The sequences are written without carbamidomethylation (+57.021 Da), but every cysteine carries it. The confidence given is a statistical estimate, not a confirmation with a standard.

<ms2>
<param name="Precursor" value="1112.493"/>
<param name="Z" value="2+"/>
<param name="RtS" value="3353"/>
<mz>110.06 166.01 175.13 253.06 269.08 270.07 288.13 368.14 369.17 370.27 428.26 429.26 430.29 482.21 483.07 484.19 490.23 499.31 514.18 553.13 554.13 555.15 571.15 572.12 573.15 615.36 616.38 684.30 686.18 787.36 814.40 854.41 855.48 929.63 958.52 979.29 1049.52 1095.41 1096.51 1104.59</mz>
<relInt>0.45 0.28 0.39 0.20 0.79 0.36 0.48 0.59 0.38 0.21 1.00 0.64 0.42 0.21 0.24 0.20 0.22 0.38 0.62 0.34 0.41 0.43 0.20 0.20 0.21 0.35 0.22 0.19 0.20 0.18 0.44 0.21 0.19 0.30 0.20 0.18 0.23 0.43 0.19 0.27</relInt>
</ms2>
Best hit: MHVHDEN[Deamidated]NECGIGDVVEIR
Probability correct: 0.20
Other candidates: MHVHDENN[Deamidated]ECGIGDVVEIR, probability 0.15
The fragments leave the site open.
What each peak is under the best match: imm. H = 110.06; y(1) = 175.13; b(2) = 269.08; y(2) = 288.13; b(3) = 368.14; y(4)-NH3 = 499.31; y(5) = 615.36; y(7) = 787.36

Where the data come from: This sample is of Salmonella phage SPN3US origin. Conditions of this sample: material: cells; medium: M9CA medium with glucose. enzyme=trypsin. MS/MS acquired on Orbitrap Fusion Lumos. Fragment tolerance: 0.5 m/z.